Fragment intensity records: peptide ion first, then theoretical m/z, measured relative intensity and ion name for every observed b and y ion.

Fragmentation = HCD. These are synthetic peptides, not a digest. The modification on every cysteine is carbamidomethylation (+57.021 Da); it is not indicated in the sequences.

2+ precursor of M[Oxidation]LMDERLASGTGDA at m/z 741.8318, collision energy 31
  261.127:1000 b2
  392.167:588 b3
  507.194:216 b4
  636.237:177 b5
  847.427:706 y9
  976.459:412 b8
  1091.496:843 y11
  1222.537:824 y12
  1335.621:78 y13

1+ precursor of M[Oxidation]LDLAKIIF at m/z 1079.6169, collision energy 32
  166.086:10 y1
  261.127:600 b2
  279.170:60 y2
  376.154:1000 b3
  489.238:560 b4
  520.349:240 y4
  560.275:590 b5
  591.386:60 y5
  688.370:140 b6
  704.471:20 y6
  801.454:620 b7
  819.497:10 y7
  914.538:160 b8

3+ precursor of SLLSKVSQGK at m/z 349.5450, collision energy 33
  147.113:270 y1
  201.123:290 b2
  204.134:380 y2
  323.698:110 y6^2
  332.193:160 y3
  367.214:210 y7^2
  419.225:820 y4
  423.756:70 y8^2
  518.293:1000 y5
  529.334:30 b5
  646.388:260 y6
  733.420:530 y7
  846.504:20 y8

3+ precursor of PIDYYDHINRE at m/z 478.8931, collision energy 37
  211.144:130 b2
  304.162:80 y2
  326.171:220 b3
  334.677:520 y5^2
  392.191:200 y6^2
  418.204:610 y3
  473.723:270 y7^2
  489.234:80 b4
  531.289:820 y4
  555.254:140 y8^2
  612.768:180 y9^2
  668.347:1000 y5
  783.374:530 y6
  946.438:420 y7
  1109.501:110 y8
  1224.528:120 y9

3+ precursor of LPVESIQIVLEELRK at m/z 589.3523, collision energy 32
  147.113:130 y1
  211.144:340 b2
  303.214:50 y2
  310.213:120 b3
  337.695:30 y5^2
  394.237:190 y6^2
  416.298:190 y3
  439.255:100 b4
  443.771:110 y7^2
  526.287:270 b5
  545.341:240 y4
  564.343:50 y9^2
  620.885:40 y10^2
  639.371:170 b6
  664.401:250 y11^2
  674.383:670 y5
  728.922:460 y12^2
  767.430:590 b7
  778.456:380 y13^2
  787.467:1000 y6
  826.983:230 y14^2
  880.514:160 b8
  886.536:480 y7
  979.582:50 b9
  999.620:240 y8
  1127.678:100 y9

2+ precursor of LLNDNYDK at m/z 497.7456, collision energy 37
  147.113:230 y1
  227.175:200 b2
  262.140:540 y2
  425.203:450 y3
  539.246:490 y4
  654.273:310 y5
  768.316:1000 y6
  881.400:430 y7

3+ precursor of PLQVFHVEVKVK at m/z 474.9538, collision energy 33
  147.113:1000 y1
  211.144:460 b2
  246.181:420 y2
  339.203:370 b3
  361.703:420 b6^2
  374.276:200 y3
  411.237:70 b7^2
  419.761:340 y7^2
  438.271:390 b4
  473.345:310 y4
  475.758:180 b8^2
  493.295:300 y8^2
  525.293:210 b9^2
  542.829:330 y9^2
  585.340:190 b5
  589.340:210 b10^2
  602.387:440 y5
  606.859:320 y10^2
  638.874:110 b11^2
  663.401:720 y11^2
  701.456:640 y6
  722.398:260 b6
  838.515:400 y7
  950.509:170 b8
  985.583:390 y8
  1049.578:130 b9
  1084.651:210 y9

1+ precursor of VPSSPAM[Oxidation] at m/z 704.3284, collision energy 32
  166.053:190 y1
  197.128:120 b2
  237.090:180 y2
  334.143:1000 y3
  371.193:130 b4
  421.175:180 y4
  539.282:90 b6
  605.260:260 y6

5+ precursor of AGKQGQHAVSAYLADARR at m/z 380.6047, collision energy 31
  129.066:37 b2
  175.119:317 y1
  201.632:878 y3^2
  257.161:37 b3
  259.146:85 y4^2
  294.664:524 y5^2
  351.206:1000 y6^2
  354.183:244 b7^2
  389.701:244 b8^2
  402.257:61 y3
  432.738:354 y7^2
  439.236:110 b9^2
  468.257:73 y8^2
  482.752:110 b10^2
  511.773:49 y9^2
  517.284:37 y4
  518.270:73 b11^2
  561.307:49 y10^2
  570.299:61 b6
  588.321:49 y5
  596.825:24 y11^2
  707.358:49 b7
  778.395:24 b8

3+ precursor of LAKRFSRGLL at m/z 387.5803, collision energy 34
  132.102:50 y1
  185.128:20 b2
  424.759:30 y7^2
  458.777:30 b8^2
  488.806:250 y8^2
  515.319:20 b9^2
  524.325:1000 y9^2
  545.341:20 y5
  692.409:70 y6

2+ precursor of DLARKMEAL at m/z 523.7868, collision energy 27
  132.102:417 y1
  203.139:333 y2
  229.118:417 b2
  358.200:83 b6^2
  409.731:167 y7^2
  422.721:417 b7^2
  456.257:167 b4
  458.239:1000 b8^2
  466.273:833 y8^2
  584.352:250 b5
  715.392:333 b6
  747.418:167 y6
  818.455:333 y7
  844.435:500 b7
  915.472:333 b8

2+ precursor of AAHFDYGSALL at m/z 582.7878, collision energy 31
  132.102:470 y1
  245.186:410 y2
  280.140:110 b3
  316.223:20 y3
  425.180:50 b8^2
  427.209:110 b4
  460.698:50 b9^2
  542.236:140 b5
  705.299:180 b6
  762.321:150 b7
  849.353:350 b8
  920.390:1000 b9
  1033.474:170 b10